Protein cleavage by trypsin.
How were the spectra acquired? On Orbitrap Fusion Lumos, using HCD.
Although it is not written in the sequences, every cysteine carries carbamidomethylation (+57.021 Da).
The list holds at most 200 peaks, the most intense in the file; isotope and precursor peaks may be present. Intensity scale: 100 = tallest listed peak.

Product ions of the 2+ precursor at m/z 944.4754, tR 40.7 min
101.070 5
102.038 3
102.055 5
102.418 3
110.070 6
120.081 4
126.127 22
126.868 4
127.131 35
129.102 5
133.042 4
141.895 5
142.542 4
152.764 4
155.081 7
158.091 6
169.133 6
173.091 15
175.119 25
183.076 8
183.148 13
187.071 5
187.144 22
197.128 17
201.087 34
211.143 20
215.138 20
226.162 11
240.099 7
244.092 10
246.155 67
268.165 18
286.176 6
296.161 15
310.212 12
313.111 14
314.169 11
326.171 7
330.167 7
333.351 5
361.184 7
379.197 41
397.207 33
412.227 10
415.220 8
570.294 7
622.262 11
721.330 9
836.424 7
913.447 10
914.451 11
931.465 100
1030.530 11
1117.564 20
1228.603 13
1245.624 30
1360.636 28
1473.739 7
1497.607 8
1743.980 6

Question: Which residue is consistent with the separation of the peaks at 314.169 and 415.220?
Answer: A gap of 101.051 fits threonine (T), residue mass 101.048.

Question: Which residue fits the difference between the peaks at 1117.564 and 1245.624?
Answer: The two peaks differ by 128.060; this matches glutamine (Q), residue mass 128.059.

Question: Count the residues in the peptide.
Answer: 17 residues in total.

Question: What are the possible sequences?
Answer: EALTIDQSVPIVTCDAR, 0.99

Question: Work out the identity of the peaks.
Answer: imm. Q at 101.07; a1+ at 102.06; imm. C(cam) at 133.04; y1-NH3+ at 158.09; int VP-CO at 169.13; a2+ at 173.09; y1+ at 175.12; b2-H2O+ at 183.08; int PI-CO at 183.15; int DA at 187.07; int LT-CO at 187.14; int VP at 197.13; b2+ at 201.09; int PI at 211.14; int LT at 215.14; int DQ at 244.09; y2+ at 246.16; a3+ at 286.18; b3-H2O+ at 296.16; int VPI at 310.21; b3+ at 314.17; int TID at 330.17; y3+ at 361.18; b4-H2O+ at 397.21; b4+ at 415.22; y5+ at 622.26; y6+ at 721.33; y8-H2O+ at 913.45; y8-NH3+ at 914.45; y8+ at 931.47; y9+ at 1030.53; y10+ at 1117.56; y11-NH3+ at 1228.60; y11+ at 1245.62; y12+ at 1360.64; y13+ at 1473.74